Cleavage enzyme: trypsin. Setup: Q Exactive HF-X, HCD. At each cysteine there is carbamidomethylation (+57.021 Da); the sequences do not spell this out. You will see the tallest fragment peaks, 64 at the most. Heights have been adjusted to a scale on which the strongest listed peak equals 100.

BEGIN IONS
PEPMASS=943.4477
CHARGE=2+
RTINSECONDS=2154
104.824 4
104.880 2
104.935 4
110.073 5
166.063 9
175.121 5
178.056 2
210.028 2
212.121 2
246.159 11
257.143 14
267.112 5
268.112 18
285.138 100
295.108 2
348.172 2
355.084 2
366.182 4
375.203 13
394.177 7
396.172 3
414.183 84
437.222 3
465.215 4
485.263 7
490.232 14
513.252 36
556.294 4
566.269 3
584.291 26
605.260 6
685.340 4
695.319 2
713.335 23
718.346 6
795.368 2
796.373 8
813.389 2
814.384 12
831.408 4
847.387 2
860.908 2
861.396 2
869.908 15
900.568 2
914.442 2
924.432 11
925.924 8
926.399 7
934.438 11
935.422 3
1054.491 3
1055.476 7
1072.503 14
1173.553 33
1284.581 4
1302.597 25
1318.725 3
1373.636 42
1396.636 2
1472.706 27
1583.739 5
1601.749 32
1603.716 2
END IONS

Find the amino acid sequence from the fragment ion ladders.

Precursor neutral mass is 1884.881 Da (m/z 943.4477, charge state 2+).

y ions: C-terminus first, starting mass water plus a proton (19.018):
y1 175.121: +156.103 = R
y2 246.159: +71.038 = A
y3 375.203: +129.044 = E
y4 490.232: +115.029 = D
y5 605.260: +115.028 = D
y6 718.346: +113.086 = L/I
y7 847.387: +129.041 = E
y9 1072.503: +225.116 = maybe P + Q; order not shown
y10 1173.553: +101.050 = T
y11 1302.597: +129.044 = E
y12 1373.636: +71.039 = A
y13 1472.706: +99.070 = V
y14 1601.749: +129.043 = E
Gap from the last y ion to MH+: 284.14 = maybe F + H; order not shown

The b series is read from the N-terminus and starts from a proton (1.007):
b2 285.138: +284.131 = maybe F + H; order not shown
b3 414.183: +129.045 = E
b4 513.252: +99.069 = V
b5 584.291: +71.039 = A
b6 713.335: +129.044 = E
b7 814.384: +101.049 = T

From these steps alone: [284.131 Da]EVAET[225.116 Da]ELDDEAR. L stands for leucine or isoleucine, which have the same mass.

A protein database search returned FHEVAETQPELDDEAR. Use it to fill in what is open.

The gap of 284.131 is FH, calculated 284.127.
The gap of 225.116 is QP, calculated 225.111.
Its calculated mass is 1884.849 Da, and the precursor gives 1884.881.

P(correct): 0.99
Fragment matches:
y1 175.121
y2 246.159
y3 375.203
y4 490.232
y5 605.260
y6 718.346
y7 847.387
y9 1072.503
y10 1173.553
y11 1302.597
y12 1373.636
y13 1472.706
y14 1601.749
y15^2 869.908
b2 285.138
b3 414.183
b4 513.252
b5 584.291
b6 713.335
b7 814.384
y9-H2O 1054.491
y9-NH3 1055.476
y11-H2O 1284.581
y14-H2O 1583.739
y15-H2O^2 860.908
y15-NH3^2 861.396
b3-H2O 396.172
b6-H2O 695.319
b7-H2O 796.373
b8-H2O 924.432
a2 257.143
a5 556.294
a6 685.340
p-H2O^2 934.438
HE internal 267.112
HEV-H2O internal 348.172
HEV internal 366.182
HEVA internal 437.222
imm H 110.073